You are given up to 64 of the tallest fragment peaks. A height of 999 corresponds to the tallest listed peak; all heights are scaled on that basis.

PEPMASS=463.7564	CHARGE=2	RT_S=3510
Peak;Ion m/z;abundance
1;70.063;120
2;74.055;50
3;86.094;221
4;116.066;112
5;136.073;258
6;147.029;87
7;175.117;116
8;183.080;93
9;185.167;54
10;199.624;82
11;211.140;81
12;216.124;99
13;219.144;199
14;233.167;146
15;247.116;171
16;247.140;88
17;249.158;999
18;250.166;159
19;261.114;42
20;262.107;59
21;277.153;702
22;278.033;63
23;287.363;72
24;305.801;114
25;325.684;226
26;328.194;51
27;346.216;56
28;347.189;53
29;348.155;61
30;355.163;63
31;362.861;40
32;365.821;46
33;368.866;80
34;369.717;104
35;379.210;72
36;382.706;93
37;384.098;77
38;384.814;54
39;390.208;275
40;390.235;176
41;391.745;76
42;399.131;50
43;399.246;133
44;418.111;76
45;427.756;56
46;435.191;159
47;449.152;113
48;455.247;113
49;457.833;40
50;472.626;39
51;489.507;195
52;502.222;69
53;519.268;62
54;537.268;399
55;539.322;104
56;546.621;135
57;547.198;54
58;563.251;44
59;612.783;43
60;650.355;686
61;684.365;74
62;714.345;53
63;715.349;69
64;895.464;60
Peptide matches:
1) YILFGGTR, probability 0.90
PTMs: none; Chemical formula: C44H67N11O11; Calculated monoisotopic mass: 925.5022 Da; Intensity explained: 49%; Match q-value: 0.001; Source protein: AarF/ABC1/UbiB kinase family protein (ubiB, I3R6Y9); Protein positions: 34-41; Protein's organism: Haloferax mediterranei; Precursor neutral mass: 925.498 Da; Residues whose order the peaks leave open: Y1-I2, G5-T7
Marked peaks:
- y1+, 175.117
- y4+, 390.208
- y5+, 537.268
- y6+, 650.355
- y6++, 325.684
- b2+, 277.153
- b3+, 390.235
- y5-H2O+, 519.268
- a2+, 249.158
- prec-NH3++, 455.247
- L/I immonium, 86.094
- Y immonium, 136.073

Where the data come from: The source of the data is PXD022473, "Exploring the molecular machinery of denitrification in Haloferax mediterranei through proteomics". organism=Haloferax mediterranei ATCC 33500. Experimental condition: strain: R-4 (ATCC 33500); material: membrane fraction (detergent micelles); genotype: wild type; treatment: anaerobic with 50 mM nitrate (denitrifying); time: 6 days anaerobic incubation; medium: 20% salt water with 0.5% yeast extract; extract: Triton X-100 solubilised membrane proteins; method: reversed-phase peptide LC, positive ESI QTOF, Auto MS/MS. The proteins were cleaved with trypsin. Ion dissociation was performed by CID.